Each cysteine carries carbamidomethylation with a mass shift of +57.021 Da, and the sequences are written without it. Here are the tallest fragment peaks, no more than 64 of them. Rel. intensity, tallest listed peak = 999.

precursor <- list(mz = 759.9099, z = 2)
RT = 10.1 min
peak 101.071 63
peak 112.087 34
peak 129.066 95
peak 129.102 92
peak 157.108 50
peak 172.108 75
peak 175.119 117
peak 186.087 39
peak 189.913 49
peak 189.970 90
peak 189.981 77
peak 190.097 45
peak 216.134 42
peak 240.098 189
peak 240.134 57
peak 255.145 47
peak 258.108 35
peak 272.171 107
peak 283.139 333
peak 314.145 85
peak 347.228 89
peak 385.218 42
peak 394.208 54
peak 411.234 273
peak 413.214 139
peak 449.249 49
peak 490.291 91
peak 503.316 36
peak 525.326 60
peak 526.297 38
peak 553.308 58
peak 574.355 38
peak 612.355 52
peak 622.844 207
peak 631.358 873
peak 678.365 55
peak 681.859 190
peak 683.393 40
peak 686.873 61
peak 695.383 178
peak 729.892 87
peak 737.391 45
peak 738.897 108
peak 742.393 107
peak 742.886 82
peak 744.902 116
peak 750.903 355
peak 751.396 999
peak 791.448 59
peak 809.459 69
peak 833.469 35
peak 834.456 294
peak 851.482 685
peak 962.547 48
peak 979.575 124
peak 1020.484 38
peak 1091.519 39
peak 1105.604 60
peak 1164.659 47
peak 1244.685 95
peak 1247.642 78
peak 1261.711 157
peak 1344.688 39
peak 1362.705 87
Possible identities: {"[+42.0106]-SQPGQKPAASPRPR": "99%"}
Mods: acetylation on the N-terminus
Elemental formula: C64H107N23O20
Monoisotopic mass: 1517.8063 Da
Explained intensity: 71%
Protein: Isoform 5 of Calpastatin (CAST, P20810-5)
Position in protein: 2-15
Observed mass: 1517.805 Da
Order not shown by the fragments: G4-Q5, P7-A8, P11-R12
Matched peaks: immonium Q at 101.071, immonium R-NH3 at 112.087, y(1)-H2O at 157.108, y(1) at 175.119, int. GQ at 186.087, b(2)-H2O at 240.098, int. PAA at 240.134, y(2)-NH3 at 255.145, b(2) at 258.108, y(2) at 272.171, int. QPG at 283.139, int. PGQK at 411.234, y(9) 2+ at 490.291, y(4) at 525.326, y(5) at 612.355, y(12)-NH3 2+ at 622.844, y(12) 2+ at 631.358, y(6) at 683.393, y(13)-NH3 2+ at 686.873, y(13) 2+ at 695.383, parent-H2O 2+ at 750.903, parent-NH3 2+ at 751.396, y(8)-H2O at 833.469, y(8)-NH3 at 834.456, y(8) at 851.482, y(9)-NH3 at 962.547, y(9) at 979.575, y(11) at 1164.659, y(12)-NH3 at 1244.685, b(12) at 1247.642, y(12) at 1261.711, b(13) at 1344.688

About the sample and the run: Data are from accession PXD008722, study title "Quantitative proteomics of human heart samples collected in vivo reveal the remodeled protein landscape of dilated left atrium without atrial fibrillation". The sample originates from Homo sapiens. The proteins had been digested by trypsin. The fragmentation method was HCD, and the measurements were made on Q Exactive.